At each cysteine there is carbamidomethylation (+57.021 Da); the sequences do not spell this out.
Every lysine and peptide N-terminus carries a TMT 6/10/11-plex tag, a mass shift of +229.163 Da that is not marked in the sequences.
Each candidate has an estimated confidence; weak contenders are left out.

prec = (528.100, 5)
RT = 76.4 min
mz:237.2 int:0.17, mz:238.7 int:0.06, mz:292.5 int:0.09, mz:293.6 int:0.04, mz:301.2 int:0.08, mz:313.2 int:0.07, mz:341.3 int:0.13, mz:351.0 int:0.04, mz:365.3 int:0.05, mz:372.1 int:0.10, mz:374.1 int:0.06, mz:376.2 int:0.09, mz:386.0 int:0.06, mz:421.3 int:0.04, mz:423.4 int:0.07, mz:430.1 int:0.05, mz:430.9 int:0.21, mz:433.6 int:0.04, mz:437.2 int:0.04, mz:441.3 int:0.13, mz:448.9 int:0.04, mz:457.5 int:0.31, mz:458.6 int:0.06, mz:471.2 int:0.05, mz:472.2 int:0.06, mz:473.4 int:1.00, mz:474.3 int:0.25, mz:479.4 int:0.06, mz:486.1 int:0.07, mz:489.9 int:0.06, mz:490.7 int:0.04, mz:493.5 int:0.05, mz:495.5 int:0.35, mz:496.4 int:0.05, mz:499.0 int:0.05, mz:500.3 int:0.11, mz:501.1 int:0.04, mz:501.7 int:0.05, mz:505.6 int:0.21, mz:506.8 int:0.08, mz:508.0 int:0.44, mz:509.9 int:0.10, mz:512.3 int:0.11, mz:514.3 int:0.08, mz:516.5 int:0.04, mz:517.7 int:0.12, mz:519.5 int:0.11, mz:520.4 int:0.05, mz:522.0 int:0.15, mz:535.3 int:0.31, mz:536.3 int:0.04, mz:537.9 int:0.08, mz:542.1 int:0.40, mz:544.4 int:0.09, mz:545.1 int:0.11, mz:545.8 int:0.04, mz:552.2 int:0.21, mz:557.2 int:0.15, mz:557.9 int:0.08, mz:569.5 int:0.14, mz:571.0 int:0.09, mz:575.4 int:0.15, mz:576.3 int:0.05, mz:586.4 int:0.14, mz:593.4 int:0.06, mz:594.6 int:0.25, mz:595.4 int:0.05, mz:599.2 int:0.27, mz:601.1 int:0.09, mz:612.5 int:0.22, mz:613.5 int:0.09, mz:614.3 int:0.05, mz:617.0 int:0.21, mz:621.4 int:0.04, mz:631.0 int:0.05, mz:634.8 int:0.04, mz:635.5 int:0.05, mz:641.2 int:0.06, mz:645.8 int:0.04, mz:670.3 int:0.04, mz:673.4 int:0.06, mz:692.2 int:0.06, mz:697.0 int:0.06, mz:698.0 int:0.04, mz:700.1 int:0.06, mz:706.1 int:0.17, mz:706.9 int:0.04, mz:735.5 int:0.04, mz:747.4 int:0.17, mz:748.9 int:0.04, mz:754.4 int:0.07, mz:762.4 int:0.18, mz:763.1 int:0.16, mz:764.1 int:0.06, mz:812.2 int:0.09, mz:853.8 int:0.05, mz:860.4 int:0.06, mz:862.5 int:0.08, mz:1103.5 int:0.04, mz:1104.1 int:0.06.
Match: AAYPDLENPPLIVTPSQQPK
Match confidence: near certain
Formula: C115[13C]8H196N26[15N]2O35
Share of listed intensity explained: 34%
Backbone bonds with an ion: 12 of 19
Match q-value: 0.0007
From protein: Arginine--tRNA ligase, cytoplasmic (Rars1, Q9D0I9)
Residues: 90-109
Protein's organism: Mus musculus
Measured neutral mass: 2635.464 Da
Peak identities: 473.4 [y2]; 508.0 [y7++]; 495.5 [b7++]; 457.5 [y6++]; 535.3 [b3]; 474.3 [y2 isotope]; 762.4 [b12++]; 706.1 [b11++]; 237.2 [y2++]; 747.4 [b5]; 372.1 [b2]; 812.2 [b13++]; 376.2 [y1]; 860.4 [b6]; 536.3 [b3 isotope]; 1103.5 [b8]

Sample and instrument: Species in the dataset: Homo sapiens and Mus musculus. Experimental condition: material: sorted blood reticulocytes; method: TMT multiplexed, SPS-MS3 with FAIMS; fraction: BPRP fraction 06. Proteins were digested with trypsin. Ion dissociation was performed by CID. Low-resolution MS/MS; allow 0.5 m/z on fragment masses.